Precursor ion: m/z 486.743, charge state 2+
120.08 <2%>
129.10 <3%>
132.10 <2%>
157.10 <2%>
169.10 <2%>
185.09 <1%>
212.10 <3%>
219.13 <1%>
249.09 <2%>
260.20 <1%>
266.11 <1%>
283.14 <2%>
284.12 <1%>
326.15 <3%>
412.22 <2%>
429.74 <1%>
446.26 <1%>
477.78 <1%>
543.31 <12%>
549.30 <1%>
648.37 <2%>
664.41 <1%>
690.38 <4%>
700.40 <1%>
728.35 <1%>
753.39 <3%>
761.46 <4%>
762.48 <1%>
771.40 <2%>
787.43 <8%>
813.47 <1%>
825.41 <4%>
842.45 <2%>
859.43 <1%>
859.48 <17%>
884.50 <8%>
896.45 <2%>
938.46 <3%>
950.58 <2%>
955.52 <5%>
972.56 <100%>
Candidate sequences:
- FPASVHDSL: probable
Formula: C44H65N11O14 | Calculated mass: 971.4712 Da | Intensity explained: 4% | Backbone bonds with an ion: 4 of 8 | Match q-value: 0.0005 | From protein: Protein FAM135A (FAM135A, Q9P2D6) | Position in protein: 58-66 | Taxon: Homo sapiens | Neutral mass: 971.471 Da | Residues the ladder does not order: A3-D7
Identified fragments:
ion	m/z
y1	132.10
y2	219.13
y7	728.35
y8	825.41
Apparently also in the isolation window: NPAFPGEKL, charge 2, m/z 486.76; its peaks: b2 212.10, y2 260.20, b3 283.14, y4 446.26, y5 543.31, y6 690.38

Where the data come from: The sample is from Homo sapiens. Conditions of this sample: strain: C1R.B*07:02; material: B-lymphoblastoid cells; genotype: transfected with HLA-B*07:02; treatment: uninfected; extract: HLA class I peptides immunopurified with W6/32 antibody; fraction: pool 5. The workflow contained no protease digestion step. The measurements were made on Q Exactive.